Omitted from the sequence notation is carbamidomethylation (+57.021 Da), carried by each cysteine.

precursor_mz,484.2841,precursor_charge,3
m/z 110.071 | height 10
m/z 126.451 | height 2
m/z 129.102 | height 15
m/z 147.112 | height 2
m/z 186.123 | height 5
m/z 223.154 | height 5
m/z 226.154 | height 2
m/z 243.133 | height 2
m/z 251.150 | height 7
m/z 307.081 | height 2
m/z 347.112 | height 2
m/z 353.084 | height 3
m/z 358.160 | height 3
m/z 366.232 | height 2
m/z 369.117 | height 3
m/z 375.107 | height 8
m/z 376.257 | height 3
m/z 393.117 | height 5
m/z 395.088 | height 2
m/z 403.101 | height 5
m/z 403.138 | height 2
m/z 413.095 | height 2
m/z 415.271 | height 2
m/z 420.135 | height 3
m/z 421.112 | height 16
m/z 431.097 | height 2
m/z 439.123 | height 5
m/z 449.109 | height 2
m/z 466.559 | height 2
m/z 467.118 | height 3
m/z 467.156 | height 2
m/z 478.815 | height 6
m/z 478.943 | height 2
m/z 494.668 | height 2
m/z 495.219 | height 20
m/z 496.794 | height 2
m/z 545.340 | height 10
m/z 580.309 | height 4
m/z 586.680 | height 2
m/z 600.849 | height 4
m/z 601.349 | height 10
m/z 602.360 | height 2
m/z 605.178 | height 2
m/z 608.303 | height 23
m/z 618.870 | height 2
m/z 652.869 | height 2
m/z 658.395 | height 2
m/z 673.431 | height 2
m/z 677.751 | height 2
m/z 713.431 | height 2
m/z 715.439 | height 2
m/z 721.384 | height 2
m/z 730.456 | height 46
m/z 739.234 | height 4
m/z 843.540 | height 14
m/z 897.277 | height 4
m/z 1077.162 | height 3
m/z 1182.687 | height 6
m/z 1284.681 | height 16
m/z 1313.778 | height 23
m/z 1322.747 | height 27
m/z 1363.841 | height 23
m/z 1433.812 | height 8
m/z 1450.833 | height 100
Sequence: HLEDILGKLREK (0.99)
Modifications: none; Monoisotopic mass: 1449.8304 Da; Backbone bonds with an ion: 8 of 11; Protein's organism: Homo sapiens; Order taken from the database: E3-D4, L9-E11
Assigned peaks:
- 110.071: immonium H
- 129.102: y1-H2O
- 147.112: y1
- 223.154: a2
- 251.150: b2
- 358.160: internal LED
- 478.815: y8^2+
- 495.219: b4
- 545.340: y4
- 580.309: a5
- 600.849: y10^2+
- 608.303: b5
- 652.869: b11^2+
- 673.431: y5
- 713.431: y6-NH3
- 721.384: b6
- 730.456: y6
- 843.540: y7
- 1182.687: y10-H2O
- 1313.778: y11
- 1450.833: prec

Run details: Origin (species): Homo sapiens. The peptides were measured without protease digestion. Spectrometer: Orbitrap Fusion Lumos.